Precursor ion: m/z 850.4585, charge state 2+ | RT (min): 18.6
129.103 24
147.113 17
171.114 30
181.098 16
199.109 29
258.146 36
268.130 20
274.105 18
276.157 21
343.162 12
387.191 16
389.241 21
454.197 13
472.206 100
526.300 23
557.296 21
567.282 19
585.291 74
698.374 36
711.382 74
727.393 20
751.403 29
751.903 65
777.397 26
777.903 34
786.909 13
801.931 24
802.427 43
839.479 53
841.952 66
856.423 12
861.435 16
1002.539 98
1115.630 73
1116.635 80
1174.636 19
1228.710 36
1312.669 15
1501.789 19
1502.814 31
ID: PTSGEIIYKGQHLEK
Estimated confidence: 0.99
Runners-up: none
Modified residues: none; Formula: C76H122N20O24; Theoretical neutral mass: 1698.8941 Da; Precursor error: +4.9 ppm; Cleavages seen: 12 of 14; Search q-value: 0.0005; Termini: one end was not made by the enzyme; Order taken from the database: S3-G4, G10-Q11
Fragment matches: y1 +K = 147.113, y2 +E = 276.157, y3 +L = 389.241, y4 +H = 526.300, y6 +GQ = 711.382, y7 +K = 839.479, y8 +Y = 1002.539, y9 +I = 1115.630, y10 +I = 1228.710, y13^2 +SGE = 751.403, y14^2 +T = 801.931, b2 +PT = 199.109, b4 +SG = 343.162, b5 +E = 472.206, b6 +I = 585.291, b7 +I = 698.374, b8 +Y = 861.435, b14^2 = 777.397, y1-18 = 129.103, b2-18 = 181.098, b3-18 = 268.130, b5-18 = 454.197, b6-18 = 567.282, a2 = 171.114, a3 = 258.146, a6 = 557.296, prec-17^2 = 841.952, int(SGE) = 274.105, int(SGEI) = 387.191, b14^2+i = 777.903, y14^2+i = 802.427, y9+i = 1116.635

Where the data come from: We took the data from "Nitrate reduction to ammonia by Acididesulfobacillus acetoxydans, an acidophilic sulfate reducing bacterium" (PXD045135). The analysed material came from Acididesulfobacillus acetoxydans. Sample details: strain: DSM 29876; material: cells; medium: anoxic basal medium with glycerol and yeast extract; time: mid-exponential phase; treatment: nitrate as electron acceptor (20 mM nitrate). Digestion protease: trypsin. Instrument: Orbitrap Exploris 480; fragmentation: HCD.